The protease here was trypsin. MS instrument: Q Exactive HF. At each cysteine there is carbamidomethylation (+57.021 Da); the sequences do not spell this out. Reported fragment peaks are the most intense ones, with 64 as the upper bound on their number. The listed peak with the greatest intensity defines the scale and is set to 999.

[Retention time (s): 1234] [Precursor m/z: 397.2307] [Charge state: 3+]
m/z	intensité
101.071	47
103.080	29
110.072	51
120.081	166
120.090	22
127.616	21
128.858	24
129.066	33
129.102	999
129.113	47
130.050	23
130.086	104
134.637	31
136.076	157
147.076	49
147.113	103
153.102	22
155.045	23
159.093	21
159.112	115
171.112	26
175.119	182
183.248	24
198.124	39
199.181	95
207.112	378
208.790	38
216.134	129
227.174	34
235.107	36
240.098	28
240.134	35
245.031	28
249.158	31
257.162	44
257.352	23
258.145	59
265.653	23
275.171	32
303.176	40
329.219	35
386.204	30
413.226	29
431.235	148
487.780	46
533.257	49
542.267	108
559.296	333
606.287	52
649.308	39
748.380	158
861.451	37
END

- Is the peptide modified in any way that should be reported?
  Negative.

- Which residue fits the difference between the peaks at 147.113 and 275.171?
  The step is 128.058; glutamine (Q) has residue mass 128.059 and matches it.

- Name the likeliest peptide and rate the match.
  SKILSKEEQK
Est. probability: 0.99

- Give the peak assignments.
  101.071: immonium Q, 129.102: y1-H2O+, 130.086: y1-NH3+, 147.113: y1+, 198.124: b2-H2O+, 216.134: b2+, 257.162: y2-H2O+, 258.145: y2-NH3+, 275.171: y2+, 329.219: b3+, 386.204: y3-H2O+, 431.235: y7++, 487.780: y8++, 533.257: y4+, 748.380: y6+

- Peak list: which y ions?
  y1, y2, y4, y6, y7 and y8.

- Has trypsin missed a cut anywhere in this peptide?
  The enzyme failed to cut after K2 and K6, giving a count of 2.

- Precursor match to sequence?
  The mass error is -0.9 ppm, as the calculated m/z is 397.2311.